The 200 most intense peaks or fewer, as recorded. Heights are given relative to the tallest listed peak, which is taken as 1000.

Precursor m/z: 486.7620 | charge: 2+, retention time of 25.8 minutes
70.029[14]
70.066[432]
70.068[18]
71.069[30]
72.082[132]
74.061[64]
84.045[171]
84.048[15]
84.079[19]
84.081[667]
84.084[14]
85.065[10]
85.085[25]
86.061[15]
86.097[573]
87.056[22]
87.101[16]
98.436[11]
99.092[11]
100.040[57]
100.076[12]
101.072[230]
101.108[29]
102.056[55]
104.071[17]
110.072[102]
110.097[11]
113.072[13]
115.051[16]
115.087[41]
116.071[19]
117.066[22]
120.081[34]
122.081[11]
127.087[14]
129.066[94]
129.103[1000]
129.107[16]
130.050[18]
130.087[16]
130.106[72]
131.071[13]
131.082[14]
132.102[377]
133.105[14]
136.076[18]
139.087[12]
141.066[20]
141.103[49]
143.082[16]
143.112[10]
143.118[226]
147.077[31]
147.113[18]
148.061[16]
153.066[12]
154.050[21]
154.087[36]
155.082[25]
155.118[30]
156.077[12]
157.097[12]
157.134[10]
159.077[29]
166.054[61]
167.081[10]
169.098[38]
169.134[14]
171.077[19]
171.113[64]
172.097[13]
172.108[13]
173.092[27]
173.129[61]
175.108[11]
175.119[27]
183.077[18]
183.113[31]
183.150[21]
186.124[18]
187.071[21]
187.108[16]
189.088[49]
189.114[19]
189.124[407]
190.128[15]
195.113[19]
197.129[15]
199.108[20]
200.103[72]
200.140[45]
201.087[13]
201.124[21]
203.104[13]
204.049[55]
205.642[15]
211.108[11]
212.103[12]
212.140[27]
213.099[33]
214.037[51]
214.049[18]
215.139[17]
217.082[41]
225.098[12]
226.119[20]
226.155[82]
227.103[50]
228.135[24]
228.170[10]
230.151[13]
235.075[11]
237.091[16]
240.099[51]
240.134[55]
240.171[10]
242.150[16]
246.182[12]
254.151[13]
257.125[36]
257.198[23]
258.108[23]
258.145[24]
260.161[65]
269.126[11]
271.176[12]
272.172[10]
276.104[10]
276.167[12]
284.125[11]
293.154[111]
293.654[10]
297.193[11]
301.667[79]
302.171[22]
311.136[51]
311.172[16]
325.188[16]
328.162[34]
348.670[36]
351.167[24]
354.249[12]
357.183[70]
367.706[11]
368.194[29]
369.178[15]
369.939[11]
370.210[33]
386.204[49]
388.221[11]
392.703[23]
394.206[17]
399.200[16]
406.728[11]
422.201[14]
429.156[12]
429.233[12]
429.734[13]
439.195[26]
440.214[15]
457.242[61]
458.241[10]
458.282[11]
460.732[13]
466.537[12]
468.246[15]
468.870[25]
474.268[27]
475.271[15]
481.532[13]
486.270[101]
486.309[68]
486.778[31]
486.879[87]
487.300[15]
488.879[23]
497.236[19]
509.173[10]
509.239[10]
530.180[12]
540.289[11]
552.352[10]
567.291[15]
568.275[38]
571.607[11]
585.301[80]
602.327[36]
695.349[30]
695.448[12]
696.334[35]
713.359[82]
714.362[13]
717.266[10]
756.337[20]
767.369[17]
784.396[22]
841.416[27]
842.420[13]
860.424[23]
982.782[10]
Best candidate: KEQAQQAGL (confident, 99%)
Modifications: none
Chemical formula: C40H69N13O15
Precursor error: +6.0 ppm
Explained intensity: 41%
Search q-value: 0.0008
Measured neutral mass: 971.509 Da
Explained peaks:
132.102	y1
189.124	y2
260.161	y3
388.221	y4
258.145	b2
386.204	b3
457.242	b4
585.301	b5
293.154	b5^2
713.359	b6
357.183	b6^2
784.396	b7
392.703	b7^2
841.416	b8
171.113	y2-H2O
242.150	y3-H2O
370.210	y4-H2O
240.134	b2-H2O
368.194	b3-H2O
369.178	b3-NH3
440.214	b4-NH3
567.291	b5-H2O
568.275	b5-NH3
695.349	b6-H2O
696.334	b6-NH3
348.670	b6-NH3^2
767.369	b7-NH3
101.108	a1
230.151	a2
257.125	internal QAG
328.162	internal QAQ
399.200	internal AQQA
84.045	E-H2O immonium
84.081	K-NH3 immonium
86.097	L/I immonium
101.072	Q immonium
102.056	E immonium
85.085	K-NH3 immonium 13C
87.101	L/I immonium 13C
133.105	y1 13C
190.128	y2 13C
293.654	b5^2 13C
458.241	b4 13C
714.362	b6 13C
842.420	b8 13C

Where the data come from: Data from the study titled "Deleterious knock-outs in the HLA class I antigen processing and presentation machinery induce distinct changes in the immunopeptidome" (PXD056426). Organism of origin: Homo sapiens. Digestion: none; peptides measured without protease treatment. Instrument = Q Exactive HF; fragmentation = HCD.